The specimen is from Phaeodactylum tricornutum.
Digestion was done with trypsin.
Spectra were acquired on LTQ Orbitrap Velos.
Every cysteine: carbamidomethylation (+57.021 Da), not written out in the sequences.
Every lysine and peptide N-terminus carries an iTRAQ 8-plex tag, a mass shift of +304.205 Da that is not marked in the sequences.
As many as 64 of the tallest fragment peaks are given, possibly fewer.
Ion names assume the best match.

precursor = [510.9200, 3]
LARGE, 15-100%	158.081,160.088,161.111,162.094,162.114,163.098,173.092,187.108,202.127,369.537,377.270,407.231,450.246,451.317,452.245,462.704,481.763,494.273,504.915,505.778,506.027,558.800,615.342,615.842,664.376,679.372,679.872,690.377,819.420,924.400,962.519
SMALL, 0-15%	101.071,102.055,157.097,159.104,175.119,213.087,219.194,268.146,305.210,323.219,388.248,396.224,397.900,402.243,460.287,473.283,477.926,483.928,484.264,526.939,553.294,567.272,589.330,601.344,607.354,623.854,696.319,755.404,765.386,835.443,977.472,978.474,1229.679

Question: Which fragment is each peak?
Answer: 175.119: y1 +R, 494.273: y4 +GVY, 607.354: y5 +I, 664.376: y6 +G, 835.443: y8 +GN, 452.245: b1 +M[+15.9949], 567.272: b2 +D, 696.319: b3 +E, 924.400: b6 +GNG, 504.915: parent-H2O^3, 102.055: imm E, 305.210: cleaved tag

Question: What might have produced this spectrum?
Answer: M[+15.9949]DEGNGIGVYR, 99%

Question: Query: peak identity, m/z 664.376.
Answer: m/z 664.376 = y6; the last 6 residues (GIGVYR), charge 1+.

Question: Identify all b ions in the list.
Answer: b1, b2, b3 and b6.